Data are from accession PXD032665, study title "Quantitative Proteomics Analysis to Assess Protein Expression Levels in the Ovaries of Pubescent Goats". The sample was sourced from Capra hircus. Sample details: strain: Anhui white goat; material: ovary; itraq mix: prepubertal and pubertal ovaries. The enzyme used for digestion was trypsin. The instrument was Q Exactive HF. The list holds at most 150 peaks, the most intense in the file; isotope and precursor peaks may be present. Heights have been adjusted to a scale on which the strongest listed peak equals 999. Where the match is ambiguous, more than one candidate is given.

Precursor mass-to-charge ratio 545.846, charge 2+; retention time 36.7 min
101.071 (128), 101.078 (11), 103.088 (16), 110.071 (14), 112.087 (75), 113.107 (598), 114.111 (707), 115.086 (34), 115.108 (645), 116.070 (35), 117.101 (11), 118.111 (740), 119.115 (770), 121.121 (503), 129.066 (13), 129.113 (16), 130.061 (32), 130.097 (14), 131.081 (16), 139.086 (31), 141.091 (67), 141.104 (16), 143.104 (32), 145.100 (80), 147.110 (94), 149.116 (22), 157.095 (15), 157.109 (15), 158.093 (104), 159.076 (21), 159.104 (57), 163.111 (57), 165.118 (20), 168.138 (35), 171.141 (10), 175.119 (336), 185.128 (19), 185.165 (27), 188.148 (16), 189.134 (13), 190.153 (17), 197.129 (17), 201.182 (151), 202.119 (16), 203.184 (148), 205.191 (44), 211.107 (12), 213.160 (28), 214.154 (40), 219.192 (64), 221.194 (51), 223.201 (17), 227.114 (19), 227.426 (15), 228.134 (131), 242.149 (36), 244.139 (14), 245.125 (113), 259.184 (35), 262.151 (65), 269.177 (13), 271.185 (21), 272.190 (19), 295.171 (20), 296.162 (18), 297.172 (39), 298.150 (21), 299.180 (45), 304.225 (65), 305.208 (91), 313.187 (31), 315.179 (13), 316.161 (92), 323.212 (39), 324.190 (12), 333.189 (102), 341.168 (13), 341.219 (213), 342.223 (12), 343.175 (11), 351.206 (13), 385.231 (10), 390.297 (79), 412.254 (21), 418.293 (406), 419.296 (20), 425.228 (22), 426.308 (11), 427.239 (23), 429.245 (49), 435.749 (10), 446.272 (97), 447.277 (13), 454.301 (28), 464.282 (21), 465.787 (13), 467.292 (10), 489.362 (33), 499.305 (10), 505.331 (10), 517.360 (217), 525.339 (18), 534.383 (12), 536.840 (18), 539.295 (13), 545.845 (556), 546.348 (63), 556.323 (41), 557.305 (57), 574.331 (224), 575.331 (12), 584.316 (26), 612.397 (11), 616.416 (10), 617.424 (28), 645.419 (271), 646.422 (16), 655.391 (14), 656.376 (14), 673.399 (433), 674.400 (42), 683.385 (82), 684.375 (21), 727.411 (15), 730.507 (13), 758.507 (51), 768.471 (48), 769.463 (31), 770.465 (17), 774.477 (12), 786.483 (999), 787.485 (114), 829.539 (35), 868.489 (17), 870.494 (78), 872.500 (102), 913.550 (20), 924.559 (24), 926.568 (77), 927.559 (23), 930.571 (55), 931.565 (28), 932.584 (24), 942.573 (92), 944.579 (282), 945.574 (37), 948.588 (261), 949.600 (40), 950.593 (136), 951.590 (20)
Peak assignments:
- 175.119: y1
- 262.151: y2
- 333.189: y3
- 446.272: y4
- 574.331: y5
- 673.399: y6
- 418.293: b1
- 517.360: b2
- 645.419: b3
- 758.507: b4
- 829.539: b5
- 157.109: y1-H2O
- 158.093: y1-NH3
- 244.139: y2-H2O
- 245.125: y2-NH3
- 315.179: y3-H2O
- 316.161: y3-NH3
- 429.245: y4-NH3
- 556.323: y5-H2O
- 557.305: y5-NH3
- 655.391: y6-H2O
- 656.376: y6-NH3
- 617.424: a3
- 536.840: parent-H2O++
- 545.845: parent++
- 313.187: QIA internal
- 341.219: VQI internal
- 412.254: VQIA internal
- 101.071: imm. Q
- 112.087: imm. R-NH3
- 129.113: imm. R
- 113.107: tag reporter
- 114.111: tag reporter
- 115.108: tag reporter
- 117.101: tag reporter
- 118.111: tag reporter
- 119.115: tag reporter
- 121.121: tag reporter
- 342.223: VQI internal 13C
- 419.296: b1 13C
- 447.277: y4 13C
- 546.348: parent++ 13C
- 575.331: y5 13C
- 646.422: b3 13C
- 674.400: y6 13C
Matches:
1) [iTRAQ8plex]-LVQIASR (confidence 0.99)
PTMs: an iTRAQ 8-plex tag on the N-terminus
Molecular formula: C41[13C]7H87N14[15N]O13
Theoretical neutral mass: 1089.6813 Da
Cleavages seen: 6 of 6
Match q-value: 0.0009
Precursor neutral mass: 1089.677 Da
Order not shown by the fragments: none